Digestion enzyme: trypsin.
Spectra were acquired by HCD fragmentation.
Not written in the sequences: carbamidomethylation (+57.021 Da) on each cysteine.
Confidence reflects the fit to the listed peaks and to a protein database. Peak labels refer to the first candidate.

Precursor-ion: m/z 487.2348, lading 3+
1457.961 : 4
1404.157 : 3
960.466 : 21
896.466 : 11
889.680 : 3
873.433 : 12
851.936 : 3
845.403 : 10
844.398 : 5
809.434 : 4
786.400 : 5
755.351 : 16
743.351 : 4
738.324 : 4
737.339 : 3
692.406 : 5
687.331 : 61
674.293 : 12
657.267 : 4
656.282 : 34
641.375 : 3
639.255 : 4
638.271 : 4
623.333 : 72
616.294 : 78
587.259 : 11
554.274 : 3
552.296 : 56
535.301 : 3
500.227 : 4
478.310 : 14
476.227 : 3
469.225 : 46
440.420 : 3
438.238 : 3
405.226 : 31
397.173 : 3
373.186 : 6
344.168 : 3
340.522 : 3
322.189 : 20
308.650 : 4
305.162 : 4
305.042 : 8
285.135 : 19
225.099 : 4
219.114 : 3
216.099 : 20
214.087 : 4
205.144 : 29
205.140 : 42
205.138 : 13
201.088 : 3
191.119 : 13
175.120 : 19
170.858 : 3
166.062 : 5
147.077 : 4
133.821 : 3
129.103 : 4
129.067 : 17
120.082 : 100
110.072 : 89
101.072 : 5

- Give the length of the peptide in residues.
  The peptide has 12 residues.

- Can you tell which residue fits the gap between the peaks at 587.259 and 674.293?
  Delta = 87.034; match: serine (S) (residue mass 87.032).

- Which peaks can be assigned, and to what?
  175.120: y1
322.189: y2
469.225: y3
616.294: y4
308.650: y4 2+
687.331: y5
344.168: y5 2+
786.400: y6
873.433: y7
960.466: y8
216.099: b2
500.227: b4
587.259: b5
674.293: b6
844.398: b8
305.162: y2-NH3
405.226: y3-CH4SO
552.296: y4-CH4SO
623.333: y5-CH4SO
809.434: y7-CH4SO
896.466: y8-CH4SO
656.282: b6-H2O
657.267: b6-NH3
755.351: b7-H2O
191.119: AF-CO internal
219.114: AF internal
225.099: HS internal
285.135: FH internal
110.072: H immonium
120.082: F immonium

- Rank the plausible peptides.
  TNFHSSVAFM[+15.9949]FR
Certainty: high, 99%

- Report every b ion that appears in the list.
  b2, b4, b5, b6 and b8.